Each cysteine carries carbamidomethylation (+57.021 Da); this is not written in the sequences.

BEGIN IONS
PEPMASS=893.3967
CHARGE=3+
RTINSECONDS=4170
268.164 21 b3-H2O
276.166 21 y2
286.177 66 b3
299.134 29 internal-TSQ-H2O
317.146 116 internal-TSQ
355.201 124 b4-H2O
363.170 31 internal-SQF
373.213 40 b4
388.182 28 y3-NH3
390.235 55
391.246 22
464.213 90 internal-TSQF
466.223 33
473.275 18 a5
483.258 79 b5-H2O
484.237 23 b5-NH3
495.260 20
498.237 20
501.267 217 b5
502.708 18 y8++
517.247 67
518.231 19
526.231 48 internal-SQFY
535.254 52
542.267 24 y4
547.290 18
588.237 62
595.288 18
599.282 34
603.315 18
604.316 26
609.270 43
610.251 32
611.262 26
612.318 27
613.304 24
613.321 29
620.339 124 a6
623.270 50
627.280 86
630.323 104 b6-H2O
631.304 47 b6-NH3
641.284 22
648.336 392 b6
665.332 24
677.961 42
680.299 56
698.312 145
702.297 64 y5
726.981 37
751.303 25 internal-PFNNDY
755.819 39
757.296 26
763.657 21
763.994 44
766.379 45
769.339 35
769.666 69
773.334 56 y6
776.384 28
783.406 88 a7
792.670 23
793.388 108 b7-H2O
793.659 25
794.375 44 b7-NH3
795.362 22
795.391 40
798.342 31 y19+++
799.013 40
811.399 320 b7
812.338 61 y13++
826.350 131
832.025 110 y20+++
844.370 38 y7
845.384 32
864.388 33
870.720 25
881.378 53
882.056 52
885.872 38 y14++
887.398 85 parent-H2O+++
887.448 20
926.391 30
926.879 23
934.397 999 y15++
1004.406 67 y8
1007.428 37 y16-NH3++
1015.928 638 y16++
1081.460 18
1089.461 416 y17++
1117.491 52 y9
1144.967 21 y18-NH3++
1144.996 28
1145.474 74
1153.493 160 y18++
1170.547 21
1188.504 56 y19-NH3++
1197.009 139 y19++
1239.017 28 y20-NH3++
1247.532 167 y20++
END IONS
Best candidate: AITSQFYPFNNDYLCAACHETR, probability 99%
Elemental formula: C117H168N32O37S2 | Precursor mass error: -0.3 ppm | Backbone bonds with an ion: 15 of 21 | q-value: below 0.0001 | Neutral mass: 2677.168 Da | Order taken from the database: A1-I2, N10-Y13, H19-E20, T21-R22

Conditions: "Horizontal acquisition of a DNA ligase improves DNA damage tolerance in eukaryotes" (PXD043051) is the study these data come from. Sample from Adineta vaga. Recorded for this sample: material: whole animal soluble protein extract. Protease for the digest: trypsin. Run on timsTOF Pro.